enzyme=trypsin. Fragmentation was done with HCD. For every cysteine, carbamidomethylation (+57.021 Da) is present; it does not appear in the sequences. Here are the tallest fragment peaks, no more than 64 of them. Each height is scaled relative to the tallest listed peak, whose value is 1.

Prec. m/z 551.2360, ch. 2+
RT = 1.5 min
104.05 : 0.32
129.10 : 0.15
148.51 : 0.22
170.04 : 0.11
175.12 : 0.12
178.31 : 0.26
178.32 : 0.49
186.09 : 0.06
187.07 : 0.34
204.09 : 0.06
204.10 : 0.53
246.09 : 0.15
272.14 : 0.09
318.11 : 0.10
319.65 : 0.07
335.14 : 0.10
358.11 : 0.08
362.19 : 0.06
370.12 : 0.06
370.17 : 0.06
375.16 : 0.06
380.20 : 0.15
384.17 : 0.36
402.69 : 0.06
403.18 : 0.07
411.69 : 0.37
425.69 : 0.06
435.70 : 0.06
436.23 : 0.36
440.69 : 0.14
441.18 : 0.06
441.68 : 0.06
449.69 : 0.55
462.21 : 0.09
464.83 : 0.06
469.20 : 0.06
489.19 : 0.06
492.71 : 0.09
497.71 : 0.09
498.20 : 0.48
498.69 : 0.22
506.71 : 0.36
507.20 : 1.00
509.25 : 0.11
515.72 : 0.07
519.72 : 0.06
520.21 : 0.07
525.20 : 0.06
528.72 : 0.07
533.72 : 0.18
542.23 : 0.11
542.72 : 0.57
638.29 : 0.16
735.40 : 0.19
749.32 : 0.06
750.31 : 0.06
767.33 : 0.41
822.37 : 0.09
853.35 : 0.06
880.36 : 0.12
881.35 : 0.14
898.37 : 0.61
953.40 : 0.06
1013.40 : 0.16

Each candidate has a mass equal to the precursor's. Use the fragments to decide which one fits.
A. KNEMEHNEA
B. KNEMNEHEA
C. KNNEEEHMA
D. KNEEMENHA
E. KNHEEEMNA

Select E (KNHEEEMNA).

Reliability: 0.99
Fragment annotation:
imm M 104.05
y2-H2O 186.09
y2-NH3 187.07
y2 204.10
int MN 246.09
y3-NH3 318.11
b5++ 319.65
y3 335.14
b3-H2O 362.19
b6-H2O++ 375.16
b3 380.20
b6++ 384.17
b7-H2O++ 440.69
b7-NH3++ 441.18
b7-NH3++ M+1 441.68
b7++ 449.69
b8-H2O++ 497.71
b8-NH3++ 498.20
b8++ 506.71
b4 509.25
int HEEE 525.20
precursor-H2O++ 542.23
precursor-NH3++ 542.72
b5 638.29
b6-H2O 749.32
b6-NH3 750.31
b6 767.33
b7-H2O 880.36
b7-NH3 881.35
b7 898.37